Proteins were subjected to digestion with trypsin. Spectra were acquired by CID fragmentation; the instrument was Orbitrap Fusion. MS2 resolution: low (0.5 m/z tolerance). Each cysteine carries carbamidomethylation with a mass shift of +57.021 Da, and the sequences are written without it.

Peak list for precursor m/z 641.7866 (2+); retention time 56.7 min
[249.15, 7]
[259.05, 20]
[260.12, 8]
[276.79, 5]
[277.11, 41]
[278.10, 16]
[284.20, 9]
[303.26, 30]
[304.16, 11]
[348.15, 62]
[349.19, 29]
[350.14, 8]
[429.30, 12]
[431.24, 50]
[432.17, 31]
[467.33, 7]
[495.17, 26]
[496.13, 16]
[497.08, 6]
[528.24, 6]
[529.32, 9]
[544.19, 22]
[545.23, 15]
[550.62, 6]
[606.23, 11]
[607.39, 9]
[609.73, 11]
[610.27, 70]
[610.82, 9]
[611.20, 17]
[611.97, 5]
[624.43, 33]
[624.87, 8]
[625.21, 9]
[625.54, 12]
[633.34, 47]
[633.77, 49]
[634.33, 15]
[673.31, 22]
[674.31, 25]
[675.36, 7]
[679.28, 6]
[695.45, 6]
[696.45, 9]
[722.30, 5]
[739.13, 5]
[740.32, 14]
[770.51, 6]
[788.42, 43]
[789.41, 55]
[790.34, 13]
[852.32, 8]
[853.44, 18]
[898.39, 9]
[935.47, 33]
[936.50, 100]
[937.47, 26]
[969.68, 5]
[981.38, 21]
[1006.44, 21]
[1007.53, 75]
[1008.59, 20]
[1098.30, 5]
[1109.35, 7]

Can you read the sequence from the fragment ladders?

For the precursor at m/z 641.7866 in charge state 2+, the neutral mass is 1281.559 Da.

y ions read from the C-terminal end; the starting point is water plus a proton (19.018):
y2 303.26: +284.24 = maybe F + H, or H + M(+15.99), or K/Q + R; order not shown
y3 431.24: +127.98 = K/Q
y4 544.19: +112.95 = L/I
y5 673.31: +129.12 = E
y6 788.42: +115.11 = D
y7 935.47: +147.05 = F
y8 1006.44: +70.97 = A
End of the y ladder to MH+: 276.13 = maybe E + F, or E + M(+15.99), or L/I + Y; order not shown

Here is the b series, read from the N-terminus and starting from a proton (1.007):
b2 277.11: +276.10 = maybe E + F, or E + M(+15.99), or L/I + Y; order not shown
b3 348.15: +71.04 = A
b4 495.17: +147.02 = F
b5 610.27: +115.10 = D
b6 739.13: +128.86 = E
b7 852.32: +113.19 = L/I
The last b ion falls 412.24 short of MH+ minus water, which corresponds to an unassigned stretch

What the steps support is {276.10}AFDEL(K/Q){284.24}; they leave the rest open. Leu and Ile weigh the same, so both are written L.

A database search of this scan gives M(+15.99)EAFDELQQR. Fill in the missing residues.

The gap of 276.10 is M(+15.99)E, calculated 276.078.
The gap of 284.24 is QR, calculated 284.160.
The peptide's calculated mass is 1281.566 Da.

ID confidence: 99%
Assigned peaks: 303.26 = y_2, 431.24 = y_3, 544.19 = y_4, 673.31 = y_5, 788.42 = y_6, 935.47 = y_7, 1006.44 = y_8, 277.11 = b_2, 348.15 = b_3, 495.17 = b_4, 610.27 = b_5, 739.13 = b_6, 852.32 = b_7, 770.51 = y_6-H2O, 259.05 = b_2-H2O, 249.15 = a_2, 467.33 = a_4, 633.77 = precursor-NH3^2+